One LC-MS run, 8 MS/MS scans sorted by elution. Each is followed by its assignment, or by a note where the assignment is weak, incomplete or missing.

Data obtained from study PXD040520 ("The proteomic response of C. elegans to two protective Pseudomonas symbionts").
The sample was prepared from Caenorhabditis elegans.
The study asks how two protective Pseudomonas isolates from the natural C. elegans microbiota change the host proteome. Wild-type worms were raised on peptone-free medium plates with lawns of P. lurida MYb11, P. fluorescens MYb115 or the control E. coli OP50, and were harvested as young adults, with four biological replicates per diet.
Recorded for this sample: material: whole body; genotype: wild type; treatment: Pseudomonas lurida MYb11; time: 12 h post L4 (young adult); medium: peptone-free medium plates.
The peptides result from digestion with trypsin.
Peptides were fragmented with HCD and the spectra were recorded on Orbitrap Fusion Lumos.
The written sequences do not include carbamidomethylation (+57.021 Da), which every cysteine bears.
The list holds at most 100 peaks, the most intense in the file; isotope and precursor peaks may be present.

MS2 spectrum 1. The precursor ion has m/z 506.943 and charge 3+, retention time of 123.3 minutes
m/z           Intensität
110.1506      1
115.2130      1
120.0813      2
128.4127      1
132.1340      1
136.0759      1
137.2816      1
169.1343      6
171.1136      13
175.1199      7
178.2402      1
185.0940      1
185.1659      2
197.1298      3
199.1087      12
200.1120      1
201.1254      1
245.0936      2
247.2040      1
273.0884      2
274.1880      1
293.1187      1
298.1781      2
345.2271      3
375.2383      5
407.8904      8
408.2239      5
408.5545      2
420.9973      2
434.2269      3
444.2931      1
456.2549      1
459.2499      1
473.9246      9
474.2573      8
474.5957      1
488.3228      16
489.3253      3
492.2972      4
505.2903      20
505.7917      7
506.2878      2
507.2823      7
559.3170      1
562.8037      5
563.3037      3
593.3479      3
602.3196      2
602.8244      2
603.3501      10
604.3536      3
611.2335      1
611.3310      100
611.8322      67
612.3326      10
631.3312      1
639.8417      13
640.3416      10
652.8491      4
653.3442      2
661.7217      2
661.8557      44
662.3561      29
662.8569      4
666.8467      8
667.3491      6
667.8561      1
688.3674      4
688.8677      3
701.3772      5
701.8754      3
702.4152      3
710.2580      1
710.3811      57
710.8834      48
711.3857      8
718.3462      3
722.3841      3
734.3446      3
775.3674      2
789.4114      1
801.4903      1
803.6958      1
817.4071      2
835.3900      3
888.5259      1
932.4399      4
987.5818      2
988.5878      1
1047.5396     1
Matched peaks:
a2	169.1343
internal PT-CO	171.1136
y1	175.1199
b2	197.1298
internal PT	199.1087
internal PT isotope	200.1120
internal TV	201.1254
y2	274.1880
b3	298.1781
y3	375.2383
y11^3	407.8904
y11^3 isotope	408.2239
y11^3 2nd isotope	408.5545
y13^3	473.9246
y13^3 isotope	474.2573
y13^3 2nd isotope	474.5957
y4	488.3228
y4 isotope	489.3253
y10^2	562.8037
y10^2 isotope	563.3037
y11-H2O^2	602.3196
y11-NH3^2	602.8244
y5	603.3501
y5 isotope	604.3536
y11^2	611.3310
y11^2 isotope	611.8322
y11^2 2nd isotope	612.3326
y12-H2O^2	652.8491
y12^2	661.8557
y12^2 isotope	662.3561
y12^2 2nd isotope	662.8569
y13-H2O^2	701.3772
y13-H2O^2 isotope	701.8754
y6	702.4152
y13^2	710.3811
y13^2 isotope	710.8834
y13^2 2nd isotope	711.3857
b7	718.3462
y7	801.4903
b8	817.4071
y8	888.5259
y9	987.5818
y9 isotope	988.5878
Ranking:
  VPTPDVSVVDLTVR plus a sodium ion in place of a proton (+21.982 Da), site not determined: 90%

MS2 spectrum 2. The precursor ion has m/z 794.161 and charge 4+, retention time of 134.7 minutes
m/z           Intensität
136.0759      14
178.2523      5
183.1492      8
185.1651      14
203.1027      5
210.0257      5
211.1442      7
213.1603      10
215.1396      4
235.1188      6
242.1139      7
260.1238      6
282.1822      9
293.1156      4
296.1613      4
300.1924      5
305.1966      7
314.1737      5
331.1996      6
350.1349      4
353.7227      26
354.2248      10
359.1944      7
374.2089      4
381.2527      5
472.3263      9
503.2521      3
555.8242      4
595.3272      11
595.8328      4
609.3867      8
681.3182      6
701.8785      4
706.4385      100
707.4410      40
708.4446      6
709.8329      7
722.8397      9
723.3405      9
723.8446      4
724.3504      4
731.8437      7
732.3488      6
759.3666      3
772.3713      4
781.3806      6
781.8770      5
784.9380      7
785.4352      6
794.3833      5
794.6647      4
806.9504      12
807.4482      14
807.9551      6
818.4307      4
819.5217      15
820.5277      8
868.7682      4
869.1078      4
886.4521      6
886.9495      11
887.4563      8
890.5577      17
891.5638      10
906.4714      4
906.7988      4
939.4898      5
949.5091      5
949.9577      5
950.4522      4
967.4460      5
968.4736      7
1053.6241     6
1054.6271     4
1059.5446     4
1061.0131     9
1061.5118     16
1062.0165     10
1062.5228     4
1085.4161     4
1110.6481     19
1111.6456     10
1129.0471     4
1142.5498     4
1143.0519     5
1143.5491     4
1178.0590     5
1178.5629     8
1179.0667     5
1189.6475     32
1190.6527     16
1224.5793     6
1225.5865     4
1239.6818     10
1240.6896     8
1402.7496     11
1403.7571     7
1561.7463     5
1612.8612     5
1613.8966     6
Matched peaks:
Imm-Y	136.0759
internal PI-CO	183.1492
internal VL-CO	185.1651
b2	203.1027
internal PI	211.1442
internal VL	213.1603
internal PH	235.1188
b3-H2O	242.1139
b3	260.1238
internal ALP	282.1822
internal YE	293.1156
y5^2	305.1966
a4	331.1996
internal YEG	350.1349
y6^2	353.7227
y6^2 isotope	354.2248
b4	359.1944
internal PIY	374.2089
y4	472.3263
internal PIYE	503.2521
y10^2	555.8242
y5	609.3867
b14^2	681.3182
y12^2	701.8785
y6	706.4385
y6 isotope	707.4410
y6 2nd isotope	708.4446
b15-H2O^2	722.8397
internal PIYEGY	723.3405
internal PIYEGY isotope	724.3504
b15^2	731.8437
b15^2 isotope	732.3488
b16-H2O^2	772.3713
b16^2	781.3806
b16^2 isotope	781.8770
y14^2	806.9504
y14^2 isotope	807.4482
y14^2 2nd isotope	807.9551
y7	819.5217
y7 isotope	820.5277
b18^2	886.4521
b18^2 isotope	886.9495
b18^2 2nd isotope	887.4563
y8	890.5577
y8 isotope	891.5638
b10	967.4460
y9	1053.6241
y9 isotope	1054.6271
b21^2	1061.0131
b21^2 isotope	1061.5118
b21^2 2nd isotope	1062.0165
b21^2 3rd isotope	1062.5228
y10	1110.6481
y10 isotope	1111.6456
b22^2	1142.5498
b22^2 isotope	1143.0519
b22^2 2nd isotope	1143.5491
b23^2	1178.0590
b23^2 isotope	1178.5629
b23^2 2nd isotope	1179.0667
b13	1224.5793
b13 isotope	1225.5865
y11	1239.6818
y11 isotope	1240.6896
y12	1402.7496
y12 isotope	1403.7571
b16	1561.7463
y14	1612.8612
Ranking:
  TTGVVLDSGDGVTHTVPIYEGYALPHAILR, carrying a sodium ion in place of a proton (+21.982 Da) at an undetermined site: 90%

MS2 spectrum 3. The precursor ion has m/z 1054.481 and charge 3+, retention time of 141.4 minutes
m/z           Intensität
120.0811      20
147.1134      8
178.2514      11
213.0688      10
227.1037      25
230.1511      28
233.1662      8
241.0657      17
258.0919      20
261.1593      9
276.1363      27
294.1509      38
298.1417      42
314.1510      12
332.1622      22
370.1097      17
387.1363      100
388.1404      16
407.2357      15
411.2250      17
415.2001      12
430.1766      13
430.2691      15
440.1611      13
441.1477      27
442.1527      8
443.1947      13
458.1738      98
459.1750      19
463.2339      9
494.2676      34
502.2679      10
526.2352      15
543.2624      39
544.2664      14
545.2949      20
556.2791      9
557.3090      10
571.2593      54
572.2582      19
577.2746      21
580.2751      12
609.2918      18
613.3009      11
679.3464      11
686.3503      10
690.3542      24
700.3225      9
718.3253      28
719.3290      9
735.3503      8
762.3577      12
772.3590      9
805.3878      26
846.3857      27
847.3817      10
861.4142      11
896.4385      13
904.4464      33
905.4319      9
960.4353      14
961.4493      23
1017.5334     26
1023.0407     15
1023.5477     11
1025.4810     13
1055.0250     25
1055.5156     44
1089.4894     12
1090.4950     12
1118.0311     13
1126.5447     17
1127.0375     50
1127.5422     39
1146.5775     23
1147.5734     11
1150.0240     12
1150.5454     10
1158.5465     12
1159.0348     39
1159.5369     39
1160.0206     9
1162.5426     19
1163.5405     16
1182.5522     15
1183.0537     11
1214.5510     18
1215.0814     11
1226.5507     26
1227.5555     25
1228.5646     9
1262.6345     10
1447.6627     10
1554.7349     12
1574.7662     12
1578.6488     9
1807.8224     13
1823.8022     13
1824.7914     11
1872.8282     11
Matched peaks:
Imm-F	120.0811
y1	147.1134
y2-CH4SO	230.1511
b2	258.0919
y2	294.1509
internal PEA	298.1417
internal PSF-H2O	314.1510
internal PSF	332.1622
b3	387.1363
b3 isotope	388.1404
y3	407.2357
internal PEAL	411.2250
a4	430.1766
y4-CH4SO	430.2691
b4-H2O	440.1611
b4	458.1738
b4 isotope	459.1750
y4	494.2676
internal PSFLG	502.2679
a5	543.2624
a5 isotope	544.2664
y5-CH4SO	545.2949
b5	571.2593
b5 isotope	572.2582
y5	609.2918
b6-H2O	700.3225
b6	718.3253
b6 isotope	719.3290
y6	772.3590
b7	846.3857
b7 isotope	847.3817
y8-CH4SO	896.4385
y8	960.4353
y9-CH4SO	1025.4810
y9	1089.4894
y9 isotope	1090.4950
y21-CH4SO^2	1126.5447
y21-NH3^2	1150.0240
y21^2	1158.5465
y10-CH4SO	1162.5426
y10-CH4SO isotope	1163.5405
y10	1226.5507
y10 isotope	1227.5555
y10 2nd isotope	1228.5646
y14	1554.7349
y17-CH4SO	1807.8224
Ranking:
  CPEALFQPSFLGMESAGIHETSYN(+0.98)SIM(+15.99)K: 99%
Stretches of unproven order: C1-P2, P8-E14, S15-I18, T21-S22

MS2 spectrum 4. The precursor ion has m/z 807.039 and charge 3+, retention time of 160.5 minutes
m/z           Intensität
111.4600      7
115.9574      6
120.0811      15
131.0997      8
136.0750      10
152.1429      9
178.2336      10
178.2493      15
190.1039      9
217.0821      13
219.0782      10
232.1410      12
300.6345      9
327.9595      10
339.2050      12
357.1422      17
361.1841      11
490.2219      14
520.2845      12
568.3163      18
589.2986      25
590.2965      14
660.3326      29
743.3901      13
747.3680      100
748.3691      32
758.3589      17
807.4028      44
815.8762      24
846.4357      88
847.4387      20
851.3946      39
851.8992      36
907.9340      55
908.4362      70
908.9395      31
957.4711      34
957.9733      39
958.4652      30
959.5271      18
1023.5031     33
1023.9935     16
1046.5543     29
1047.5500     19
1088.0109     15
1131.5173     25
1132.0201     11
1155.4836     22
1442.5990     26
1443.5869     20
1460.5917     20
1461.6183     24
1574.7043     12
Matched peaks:
Imm-F	120.0811
internal SE	217.0821
y2	232.1410
b4-H2O	357.1422
y3	361.1841
y4	490.2219
y5	589.2986
y5 isotope	590.2965
y6	660.3326
y7	747.3680
y7 isotope	748.3691
y15^2	815.8762
y8	846.4357
y8 isotope	847.4387
y16^2	851.3946
y16^2 isotope	851.8992
y17^2	907.9340
y17^2 isotope	908.4362
y17^2 2nd isotope	908.9395
y18^2	957.4711
y18^2 isotope	957.9733
y9	959.5271
y10	1046.5543
y10 isotope	1047.5500
b11	1155.4836
b14-H2O	1442.5990
b14	1460.5917
Ranking:
  SASEMVLADDNFASIVSAVEEGR with a sodium ion in place of a proton (+21.982 Da); the site is not settled: 90%

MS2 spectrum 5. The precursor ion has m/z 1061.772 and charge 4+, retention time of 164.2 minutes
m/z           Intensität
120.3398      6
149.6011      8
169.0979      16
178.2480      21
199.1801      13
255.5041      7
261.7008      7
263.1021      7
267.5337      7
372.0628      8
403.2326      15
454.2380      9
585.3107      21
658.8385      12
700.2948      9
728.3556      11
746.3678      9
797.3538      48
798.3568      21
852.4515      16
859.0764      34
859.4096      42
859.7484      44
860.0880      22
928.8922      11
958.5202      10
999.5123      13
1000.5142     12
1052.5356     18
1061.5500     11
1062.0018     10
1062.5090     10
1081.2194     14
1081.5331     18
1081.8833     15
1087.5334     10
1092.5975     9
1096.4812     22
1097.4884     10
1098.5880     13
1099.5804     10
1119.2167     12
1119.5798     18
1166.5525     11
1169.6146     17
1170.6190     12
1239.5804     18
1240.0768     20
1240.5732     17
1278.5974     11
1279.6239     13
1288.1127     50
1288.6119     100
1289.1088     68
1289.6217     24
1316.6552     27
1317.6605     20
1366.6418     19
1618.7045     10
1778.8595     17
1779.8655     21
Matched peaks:
a2	199.1801
y4	403.2326
internal PEVQMD	700.2948
y7-H2O	728.3556
y7	746.3678
b8	852.4515
y23^3	859.0764
y23^3 isotope	859.4096
y23^3 2nd isotope	859.7484
y23^3 3rd isotope	860.0880
b9	999.5123
b9 isotope	1000.5142
b10	1098.5880
y10	1166.5525
b11	1169.6146
b11 isotope	1170.6190
y22^2	1239.5804
y22^2 isotope	1240.0768
y22^2 2nd isotope	1240.5732
y11-NH3	1278.5974
y23^2	1288.1127
y23^2 isotope	1288.6119
y23^2 2nd isotope	1289.1088
y23^2 3rd isotope	1289.6217
b12	1316.6552
b12 isotope	1317.6605
y12	1366.6418
y16	1778.8595
y16 isotope	1779.8655
Ranking:
  LLGDPNLEFVAM(+15.99)PALAPPEVQMDPAMIAEYEKDLDNAAK picked at isotope +1: 90%
Stretches of unproven order: L1-E8, P13-A16, P18-D23, P24-I27, A28-E29, Y30-K32, D33-D35, N36-K39

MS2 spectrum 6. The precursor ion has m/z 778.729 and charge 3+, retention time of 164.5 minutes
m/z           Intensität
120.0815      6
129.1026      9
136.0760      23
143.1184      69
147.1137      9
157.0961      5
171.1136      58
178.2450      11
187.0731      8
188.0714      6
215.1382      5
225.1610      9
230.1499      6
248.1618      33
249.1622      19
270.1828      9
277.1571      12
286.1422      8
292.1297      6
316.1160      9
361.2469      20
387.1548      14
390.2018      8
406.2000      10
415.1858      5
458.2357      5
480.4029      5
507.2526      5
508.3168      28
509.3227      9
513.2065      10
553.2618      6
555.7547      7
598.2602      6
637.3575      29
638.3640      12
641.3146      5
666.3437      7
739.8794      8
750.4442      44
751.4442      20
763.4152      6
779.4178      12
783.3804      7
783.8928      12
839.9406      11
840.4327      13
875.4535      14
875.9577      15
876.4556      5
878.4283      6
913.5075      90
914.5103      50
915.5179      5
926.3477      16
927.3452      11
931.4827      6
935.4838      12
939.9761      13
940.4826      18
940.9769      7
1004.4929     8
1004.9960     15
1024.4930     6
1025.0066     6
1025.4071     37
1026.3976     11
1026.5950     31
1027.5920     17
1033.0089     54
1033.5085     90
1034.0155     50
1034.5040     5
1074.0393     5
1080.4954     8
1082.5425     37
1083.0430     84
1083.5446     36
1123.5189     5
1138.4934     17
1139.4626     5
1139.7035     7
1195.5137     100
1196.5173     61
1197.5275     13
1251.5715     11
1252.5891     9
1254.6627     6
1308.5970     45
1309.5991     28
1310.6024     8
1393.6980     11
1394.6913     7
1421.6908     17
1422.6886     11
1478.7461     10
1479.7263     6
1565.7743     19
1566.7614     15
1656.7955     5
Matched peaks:
Imm-F	120.0815
y1-H2O	129.1026
Imm-Y	136.0760
a2	143.1184
y1	147.1137
internal VG	157.0961
b2	171.1136
internal GE	187.0731
internal LT	215.1382
y2-H2O	230.1499
y2	248.1618
internal LY-CO	249.1622
b3	270.1828
internal LY	277.1571
internal VGE	286.1422
internal GEE	316.1160
y3	361.2469
internal GEEA	387.1548
internal LEF	390.2018
internal YLE	406.2000
internal VGEE	415.1858
y4	508.3168
y4 isotope	509.3227
y5	637.3575
y5 isotope	638.3640
y12^2	739.8794
y6	750.4442
y6 isotope	751.4442
y14^2	839.9406
y15^2	875.4535
y15^2 isotope	875.9577
y15^2 2nd isotope	876.4556
y7	913.5075
y7 isotope	914.5103
y7 2nd isotope	915.5179
y16^2	939.9761
y16^2 isotope	940.4826
y16^2 2nd isotope	940.9769
y17^2	1004.4929
y17^2 isotope	1004.9960
y18-NH3^2	1024.4930
y8	1026.5950
y8 isotope	1027.5920
y18^2	1033.0089
y18^2 isotope	1033.5085
y18^2 2nd isotope	1034.0155
y19-NH3^2	1074.0393
b11	1080.4954
y19^2	1082.5425
y19^2 isotope	1083.0430
y19^2 2nd isotope	1083.5446
b12	1195.5137
b12 isotope	1196.5173
b12 2nd isotope	1197.5275
b13	1308.5970
b13 isotope	1309.5991
b13 2nd isotope	1310.6024
a14	1393.6980
a14 isotope	1394.6913
b14	1421.6908
b14 isotope	1422.6886
y12	1478.7461
y13	1565.7743
Ranking:
  AVVGEEALSSDDLLYLEFLTK plus a sodium ion in place of a proton (+21.982 Da), site not determined: 90%

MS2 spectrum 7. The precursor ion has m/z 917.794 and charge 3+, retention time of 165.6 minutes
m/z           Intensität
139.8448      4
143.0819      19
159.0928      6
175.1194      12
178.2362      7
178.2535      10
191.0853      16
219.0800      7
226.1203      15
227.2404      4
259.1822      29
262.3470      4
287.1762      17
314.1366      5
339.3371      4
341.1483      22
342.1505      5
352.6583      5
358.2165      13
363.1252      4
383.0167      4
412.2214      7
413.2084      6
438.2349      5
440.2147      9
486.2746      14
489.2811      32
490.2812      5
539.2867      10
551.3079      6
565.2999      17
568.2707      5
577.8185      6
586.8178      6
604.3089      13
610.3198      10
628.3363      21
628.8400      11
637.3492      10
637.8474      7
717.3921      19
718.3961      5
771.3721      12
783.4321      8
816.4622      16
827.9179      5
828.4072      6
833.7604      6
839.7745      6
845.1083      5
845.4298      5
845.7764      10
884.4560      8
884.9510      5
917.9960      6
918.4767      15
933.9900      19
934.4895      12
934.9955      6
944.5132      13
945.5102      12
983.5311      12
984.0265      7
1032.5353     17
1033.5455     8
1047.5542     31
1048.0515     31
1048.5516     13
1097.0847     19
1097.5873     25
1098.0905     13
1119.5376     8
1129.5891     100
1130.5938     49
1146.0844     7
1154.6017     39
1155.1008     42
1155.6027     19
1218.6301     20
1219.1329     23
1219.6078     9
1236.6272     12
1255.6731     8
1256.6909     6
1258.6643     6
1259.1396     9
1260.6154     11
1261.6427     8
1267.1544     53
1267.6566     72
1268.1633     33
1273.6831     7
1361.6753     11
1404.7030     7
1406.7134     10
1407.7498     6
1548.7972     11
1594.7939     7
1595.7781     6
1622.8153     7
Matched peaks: none made
Ranking: no reliable match

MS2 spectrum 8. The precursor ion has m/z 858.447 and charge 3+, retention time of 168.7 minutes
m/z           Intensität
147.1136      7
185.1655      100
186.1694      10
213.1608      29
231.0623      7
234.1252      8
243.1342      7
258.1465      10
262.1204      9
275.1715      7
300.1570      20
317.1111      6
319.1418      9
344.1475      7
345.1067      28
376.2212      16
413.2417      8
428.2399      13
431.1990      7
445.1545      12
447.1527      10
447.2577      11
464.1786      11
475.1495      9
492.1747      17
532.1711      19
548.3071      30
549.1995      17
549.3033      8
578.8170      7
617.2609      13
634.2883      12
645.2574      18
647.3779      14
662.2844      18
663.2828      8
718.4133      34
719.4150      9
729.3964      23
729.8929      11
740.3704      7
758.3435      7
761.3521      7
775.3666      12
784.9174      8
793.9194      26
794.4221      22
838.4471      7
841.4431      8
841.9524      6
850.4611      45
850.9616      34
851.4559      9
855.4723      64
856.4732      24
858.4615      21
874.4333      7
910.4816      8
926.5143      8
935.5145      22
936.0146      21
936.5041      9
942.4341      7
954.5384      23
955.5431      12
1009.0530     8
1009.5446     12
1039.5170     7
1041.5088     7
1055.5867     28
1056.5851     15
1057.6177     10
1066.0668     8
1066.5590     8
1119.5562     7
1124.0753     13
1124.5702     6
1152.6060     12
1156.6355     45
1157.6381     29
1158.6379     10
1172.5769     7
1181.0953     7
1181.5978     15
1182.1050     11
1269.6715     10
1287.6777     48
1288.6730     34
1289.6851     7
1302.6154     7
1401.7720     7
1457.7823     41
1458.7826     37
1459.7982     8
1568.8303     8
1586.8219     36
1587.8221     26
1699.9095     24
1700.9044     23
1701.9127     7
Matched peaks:
y1	147.1136
a2	185.1655
a2 isotope	186.1694
b2	213.1608
internal DN(+0.98)	231.0623
internal IE	243.1342
y2-NH3	258.1465
y2	275.1715
internal IEG	300.1570
internal NDN(+0.98)	345.1067
y3	376.2212
internal GIIE	413.2417
y8^2	428.2399
internal EGLM	431.1990
y4	447.2577
internal NDN(+0.98)F	492.1747
y5	548.3071
y11^2	578.8170
y6	647.3779
y7	718.4133
y7 isotope	719.4150
y14^2	729.3964
y14^2 isotope	729.8929
b7	761.3521
y15-H2O^2	784.9174
y15^2	793.9194
y15^2 isotope	794.4221
y8-NH3	838.4471
y16^2	850.4611
y16^2 isotope	850.9616
y16^2 2nd isotope	851.4559
y8	855.4723
y8 isotope	856.4732
b8	874.4333
y18-H2O^2	926.5143
y18^2	935.5145
y18^2 isotope	936.0146
y9	954.5384
y9 isotope	955.5431
y19^2	1009.0530
y10	1055.5867
y10 isotope	1056.5851
y21^2	1124.0753
y21^2 isotope	1124.5702
y11	1156.6355
y11 isotope	1157.6381
y11 2nd isotope	1158.6379
y22-NH3^2	1172.5769
y22^2	1181.0953
y22^2 isotope	1181.5978
y22^2 2nd isotope	1182.1050
y12-H2O	1269.6715
y12	1287.6777
y12 isotope	1288.6730
y12 2nd isotope	1289.6851
y14	1457.7823
y14 isotope	1458.7826
y14 2nd isotope	1459.7982
y15-H2O	1568.8303
y15	1586.8219
y15 isotope	1587.8221
y16	1699.9095
y16 isotope	1700.9044
y16 2nd isotope	1701.9127
Ranking:
  VINDN(+0.98)FGIIEGLMTTVHAVTATQK: 55%
  VIN(+0.98)DNFGIIEGLMTTVHAVTATQK: 35%
Localization is not certain.